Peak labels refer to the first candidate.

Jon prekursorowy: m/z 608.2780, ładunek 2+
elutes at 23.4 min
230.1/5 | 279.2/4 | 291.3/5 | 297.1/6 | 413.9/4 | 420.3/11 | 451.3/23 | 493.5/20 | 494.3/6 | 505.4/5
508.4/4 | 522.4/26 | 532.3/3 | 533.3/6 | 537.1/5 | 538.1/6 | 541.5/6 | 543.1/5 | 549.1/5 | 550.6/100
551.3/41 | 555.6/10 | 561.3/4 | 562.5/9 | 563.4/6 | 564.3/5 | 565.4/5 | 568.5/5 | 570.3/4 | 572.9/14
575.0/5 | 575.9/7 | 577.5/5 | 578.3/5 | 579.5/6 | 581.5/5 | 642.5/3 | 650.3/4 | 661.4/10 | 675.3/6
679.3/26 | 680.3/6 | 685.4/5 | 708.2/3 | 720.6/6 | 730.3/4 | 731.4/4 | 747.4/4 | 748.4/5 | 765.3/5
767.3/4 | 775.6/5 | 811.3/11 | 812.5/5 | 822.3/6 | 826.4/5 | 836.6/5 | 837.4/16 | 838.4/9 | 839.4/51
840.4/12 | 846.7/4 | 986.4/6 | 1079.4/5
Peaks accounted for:
291.3 → y(2) +K(+8)K(+8)
451.3 → y(3) +C(cam)
679.3 → y(5) +EV
839.4 → y(6) +C(cam)
420.3 → y(6)²⁺
986.4 → y(7) +F
230.1 → b(3) +DGG
537.1 → b(5) +FC(cam)
765.3 → b(7) +EV
532.3 → y(4)-H2O
533.3 → y(4)-NH3
661.4 → y(5)-H2O
822.3 → y(6)-NH3
747.4 → b(7)-H2O
522.4 → y(8)²⁺ or b(9)-H2O²⁺
550.6 → y(4) or y(9)²⁺
680.3 → y(5) iso1
840.4 → y(6) iso1
First choice: DGGFC(cam)EVC(cam)K(+8)K(+8) [very strong, 99%]
Mods: carbamidomethylation on C5, carbamidomethylation on C8, a heavy SILAC label on K9 and a heavy SILAC label on K10 | Elemental formula: C37[13C]12H78N10[15N]4O17S2 | Calculated mass: 1214.5395 Da | Precursor error: +1.6 ppm | Cleavages seen: 5 of 9 | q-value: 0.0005 | Source protein: Prosaposin (PSAP, P07602) | Residues: 405-414 | Order not shown by the fragments: D1-G3, E6-V7

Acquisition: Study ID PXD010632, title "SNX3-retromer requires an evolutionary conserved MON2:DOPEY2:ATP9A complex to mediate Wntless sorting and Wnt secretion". Sample species: Homo sapiens. Experimental condition: strain: RPE-1; material: cell lysate; extract: GFP nanotrap immunoprecipitation; silac channels: GFP (light), GFP-SNX3 (medium), GFP-SNX12 (heavy). Protein digestion was performed with trypsin. Run on LTQ Orbitrap Velos, fragmented with CID. Expect fragment mass errors of up to 0.5 m/z.